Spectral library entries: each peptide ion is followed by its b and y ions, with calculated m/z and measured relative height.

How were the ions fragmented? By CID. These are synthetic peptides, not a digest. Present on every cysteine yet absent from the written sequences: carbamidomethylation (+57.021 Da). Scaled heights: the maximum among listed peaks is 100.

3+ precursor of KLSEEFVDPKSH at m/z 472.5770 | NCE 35
Mz 156.077 Int 6.6 [y1]
Mz 186.106 Int 0.2 [y3^2]
Mz 234.632 Int 100.0 [y4^2]
Mz 242.186 Int 1.6 [b2]
Mz 243.109 Int 13.5 [y2]
Mz 292.145 Int 5.7 [y5^2]
Mz 294.155 Int 0.2 [b5^2]
Mz 329.218 Int 0.5 [b3]
Mz 341.680 Int 5.6 [y6^2]
Mz 367.690 Int 1.4 [b6^2]
Mz 371.204 Int 7.4 [y3]
Mz 415.214 Int 9.4 [y7^2]
Mz 417.224 Int 0.9 [b7^2]
Mz 458.261 Int 2.0 [b4]
Mz 468.257 Int 2.2 [y4]
Mz 479.735 Int 2.1 [y8^2]
Mz 523.264 Int 0.3 [b9^2]
Mz 544.256 Int 2.2 [y9^2]
Mz 583.283 Int 24.8 [y5]
Mz 587.304 Int 31.4 [b5]
Mz 587.311 Int 31.4 [b10^2]
Mz 587.772 Int 31.4 [y10^2]
Mz 630.827 Int 3.6 [b11^2]
Mz 644.314 Int 29.2 [y11^2]
Mz 682.352 Int 7.8 [y6]
Mz 734.372 Int 22.5 [b6]
Mz 829.420 Int 3.0 [y7]
Mz 833.440 Int 4.1 [b7]
Mz 948.467 Int 31.4 [b8]
Mz 958.463 Int 1.1 [y8]
Mz 1045.520 Int 0.2 [b9]
Mz 1087.505 Int 0.3 [y9]
Mz 1174.537 Int 0.1 [y10]

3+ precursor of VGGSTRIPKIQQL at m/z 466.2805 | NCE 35
Mz 132.102 Int 1.9 [y1]
Mz 157.097 Int 4.6 [b2]
Mz 214.119 Int 1.0 [b3]
Mz 260.160 Int 7.3 [y2]
Mz 301.151 Int 2.6 [b4]
Mz 315.203 Int 0.5 [y5^2]
Mz 336.195 Int 6.4 [b7^2]
Mz 363.729 Int 4.0 [y6^2]
Mz 388.219 Int 5.8 [y3]
Mz 402.198 Int 7.2 [b5]
Mz 420.271 Int 3.3 [y7^2]
Mz 448.769 Int 44.7 [b9^2]
Mz 498.322 Int 4.9 [y8^2]
Mz 501.303 Int 0.1 [y4]
Mz 505.311 Int 2.5 [b10^2]
Mz 548.846 Int 5.7 [y9^2]
Mz 558.299 Int 3.3 [b6]
Mz 569.341 Int 18.8 [b11^2]
Mz 592.362 Int 23.3 [y10^2]
Mz 620.872 Int 26.9 [y11^2]
Mz 629.398 Int 1.4 [y5]
Mz 633.370 Int 100.0 [b12^2]
Mz 649.383 Int 59.6 [y12^2]
Mz 671.383 Int 7.0 [b7]
Mz 726.451 Int 3.8 [y6]
Mz 768.436 Int 1.0 [b8]
Mz 896.531 Int 0.5 [b9]
Mz 1009.615 Int 2.3 [b10]
Mz 1137.674 Int 2.3 [b11]

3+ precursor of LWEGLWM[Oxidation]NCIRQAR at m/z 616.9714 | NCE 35
Mz 175.119 Int 0.1 [y1]
Mz 246.156 Int 0.4 [y2]
Mz 265.662 Int 0.6 [y4^2]
Mz 300.171 Int 13.2 [b2]
Mz 322.204 Int 0.5 [y5^2]
Mz 374.215 Int 0.9 [y3]
Mz 402.219 Int 1.4 [y6^2]
Mz 429.213 Int 3.7 [b3]
Mz 459.240 Int 5.3 [y7^2]
Mz 486.235 Int 2.6 [b4]
Mz 530.316 Int 1.4 [y4]
Mz 532.758 Int 4.4 [y8^2]
Mz 599.319 Int 16.4 [b5]
Mz 625.798 Int 13.4 [y9^2]
Mz 643.400 Int 0.5 [y5]
Mz 682.340 Int 4.8 [y10^2]
Mz 710.850 Int 40.0 [y11^2]
Mz 738.350 Int 0.7 [b11^2]
Mz 775.372 Int 100.0 [y12^2]
Mz 785.398 Int 1.0 [b6]
Mz 802.379 Int 0.5 [b12^2]
Mz 803.430 Int 0.8 [y6]
Mz 868.411 Int 10.7 [y13^2]
Mz 917.473 Int 0.5 [y7]
Mz 932.433 Int 0.8 [b7]
Mz 1046.476 Int 0.2 [b8]
Mz 1064.509 Int 0.1 [y8]
Mz 1206.507 Int 0.1 [b9]
Mz 1319.591 Int 0.1 [b10]

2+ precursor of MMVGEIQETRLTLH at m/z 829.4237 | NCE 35
Mz 263.088 Int 6.6 [b2]
Mz 269.161 Int 10.5 [y2]
Mz 362.157 Int 6.7 [b3]
Mz 370.208 Int 12.5 [y3]
Mz 419.178 Int 2.7 [b4]
Mz 435.246 Int 1.2 [y7^2]
Mz 483.293 Int 11.1 [y4]
Mz 499.275 Int 5.2 [y8^2]
Mz 548.221 Int 13.7 [b5]
Mz 555.817 Int 11.0 [y9^2]
Mz 588.281 Int 7.7 [b10^2]
Mz 620.338 Int 10.3 [y10^2]
Mz 639.394 Int 25.0 [y5]
Mz 644.823 Int 4.7 [b11^2]
Mz 648.849 Int 45.3 [y11^2]
Mz 661.305 Int 12.7 [b6]
Mz 695.347 Int 11.1 [b12^2]
Mz 698.383 Int 81.4 [y12^2]
Mz 740.441 Int 42.2 [y6]
Mz 751.889 Int 6.5 [b13^2]
Mz 763.903 Int 18.3 [y13^2]
Mz 789.363 Int 17.7 [b7]
Mz 869.484 Int 32.2 [y7]
Mz 918.406 Int 7.2 [b8]
Mz 997.543 Int 61.8 [y8]
Mz 1019.454 Int 3.6 [b9]
Mz 1110.627 Int 35.0 [y9]
Mz 1175.555 Int 18.5 [b10]
Mz 1239.669 Int 7.6 [y10]
Mz 1288.639 Int 20.3 [b11]
Mz 1296.691 Int 25.3 [y11]
Mz 1389.687 Int 36.3 [b12]
Mz 1395.759 Int 6.7 [y12]
Mz 1502.771 Int 100.0 [b13]
Mz 1526.800 Int 0.6 [y13]

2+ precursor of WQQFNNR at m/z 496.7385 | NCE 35
Mz 175.119 Int 1.6 [y1]
Mz 289.162 Int 2.5 [y2]
Mz 315.145 Int 31.6 [b2]
Mz 339.670 Int 0.9 [y5^2]
Mz 403.205 Int 10.4 [y3]
Mz 443.204 Int 9.1 [b3]
Mz 550.273 Int 25.9 [y4]
Mz 590.272 Int 3.0 [b4]
Mz 678.332 Int 100.0 [y5]
Mz 704.315 Int 1.7 [b5]
Mz 806.390 Int 5.2 [y6]
Mz 818.358 Int 0.6 [b6]

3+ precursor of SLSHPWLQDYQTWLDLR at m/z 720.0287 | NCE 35
Mz 213.111 Int 0.5 [b4^2]
Mz 288.155 Int 74.5 [b3]
Mz 288.203 Int 74.5 [y2]
Mz 351.700 Int 3.5 [y5^2]
Mz 354.677 Int 0.5 [b6^2]
Mz 402.224 Int 10.5 [y6^2]
Mz 403.230 Int 39.3 [y3]
Mz 425.214 Int 8.5 [b4]
Mz 466.253 Int 8.4 [y7^2]
Mz 475.248 Int 13.6 [b8^2]
Mz 516.314 Int 67.6 [y4]
Mz 522.267 Int 0.6 [b5]
Mz 532.762 Int 21.2 [b9^2]
Mz 547.785 Int 9.3 [y8^2]
Mz 605.299 Int 20.8 [y9^2]
Mz 614.293 Int 50.2 [b10^2]
Mz 669.328 Int 25.4 [y10^2]
Mz 678.323 Int 86.5 [b11^2]
Mz 702.393 Int 95.7 [y5]
Mz 708.346 Int 100.0 [b6]
Mz 725.870 Int 0.4 [y11^2]
Mz 728.846 Int 10.8 [b12^2]
Mz 803.441 Int 94.1 [y6]
Mz 818.910 Int 2.2 [y12^2]
Mz 821.430 Int 35.6 [b7]
Mz 821.886 Int 35.6 [b13^2]
Mz 867.436 Int 2.3 [y13^2]
Mz 878.428 Int 41.2 [b14^2]
Mz 931.500 Int 35.1 [y7]
Mz 935.942 Int 37.0 [b15^2]
Mz 935.965 Int 37.0 [y14^2]
Mz 949.489 Int 17.5 [b8]
Mz 979.481 Int 5.3 [y15^2]
Mz 992.484 Int 16.4 [b16^2]
Mz 1064.516 Int 31.5 [b9]
Mz 1094.563 Int 6.4 [y8]
Mz 1209.590 Int 6.7 [y9]
Mz 1227.579 Int 17.0 [b10]
Mz 1337.648 Int 0.2 [y10]
Mz 1355.638 Int 8.1 [b11]
Mz 1450.733 Int 0.1 [y11]
Mz 1456.686 Int 2.1 [b12]

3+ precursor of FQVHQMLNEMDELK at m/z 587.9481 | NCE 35
Mz 260.197 Int 12.6 [y2]
Mz 276.134 Int 21.6 [b2]
Mz 318.157 Int 1.2 [y5^2]
Mz 320.664 Int 2.3 [b5^2]
Mz 375.203 Int 5.6 [b3]
Mz 386.184 Int 7.5 [b6^2]
Mz 389.239 Int 4.5 [y3]
Mz 439.700 Int 12.7 [y7^2]
Mz 442.726 Int 30.8 [b7^2]
Mz 496.242 Int 9.6 [y8^2]
Mz 499.747 Int 23.5 [b8^2]
Mz 504.266 Int 25.8 [y4]
Mz 512.262 Int 13.8 [b4]
Mz 561.762 Int 5.7 [y9^2]
Mz 564.269 Int 37.1 [b9^2]
Mz 625.791 Int 5.5 [y10^2]
Mz 629.789 Int 7.0 [b10^2]
Mz 635.307 Int 45.0 [y5]
Mz 640.320 Int 4.9 [b5]
Mz 687.302 Int 10.3 [b11^2]
Mz 694.321 Int 17.5 [y11^2]
Mz 743.855 Int 100.0 [y12^2]
Mz 751.824 Int 12.3 [b12^2]
Mz 764.349 Int 41.9 [y6]
Mz 771.361 Int 23.2 [b6]
Mz 807.884 Int 11.3 [y13^2]
Mz 808.366 Int 11.3 [b13^2]
Mz 878.392 Int 79.1 [y7]
Mz 884.445 Int 24.2 [b7]
Mz 991.477 Int 10.3 [y8]
Mz 998.488 Int 3.5 [b8]
Mz 1122.517 Int 1.7 [y9]
Mz 1127.530 Int 2.5 [b9]
Mz 1250.576 Int 1.9 [y10]
Mz 1373.598 Int 0.1 [b11]
Mz 1502.640 Int 0.1 [b12]

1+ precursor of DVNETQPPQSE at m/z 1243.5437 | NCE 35
Mz 363.151 Int 0.1 [y3]
Mz 458.188 Int 0.2 [b4]
Mz 460.204 Int 3.1 [y4]
Mz 557.257 Int 100.0 [y5]
Mz 559.236 Int 0.4 [b5]
Mz 685.315 Int 3.0 [y6]
Mz 687.294 Int 0.9 [b6]
Mz 784.347 Int 1.4 [b7]
Mz 786.363 Int 1.3 [y7]
Mz 881.400 Int 0.2 [b8]
Mz 915.405 Int 0.6 [y8]
Mz 1009.458 Int 7.3 [b9]
Mz 1029.448 Int 1.7 [y9]
Mz 1096.491 Int 11.4 [b10]
Mz 1128.517 Int 0.1 [y10]

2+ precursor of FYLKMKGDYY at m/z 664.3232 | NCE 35
Mz 311.139 Int 74.4 [b2]
Mz 323.148 Int 0.1 [y5^2]
Mz 342.183 Int 0.2 [b5^2]
Mz 345.145 Int 29.4 [y2]
Mz 406.230 Int 1.6 [b6^2]
Mz 424.223 Int 17.1 [b3]
Mz 434.741 Int 0.9 [b7^2]
Mz 452.715 Int 8.6 [y7^2]
Mz 460.171 Int 0.7 [y3]
Mz 492.255 Int 11.7 [b8^2]
Mz 509.257 Int 42.4 [y8^2]
Mz 517.193 Int 2.4 [y4]
Mz 552.318 Int 9.3 [b4]
Mz 573.786 Int 35.1 [b9^2]
Mz 590.789 Int 40.1 [y9^2]
Mz 645.288 Int 24.8 [y5]
Mz 683.359 Int 16.6 [b5]
Mz 776.328 Int 83.9 [y6]
Mz 811.453 Int 18.4 [b6]
Mz 868.475 Int 4.7 [b7]
Mz 904.423 Int 79.9 [y7]
Mz 983.502 Int 41.4 [b8]
Mz 1017.507 Int 100.0 [y8]
Mz 1146.565 Int 11.2 [b9]
Mz 1180.571 Int 2.4 [y9]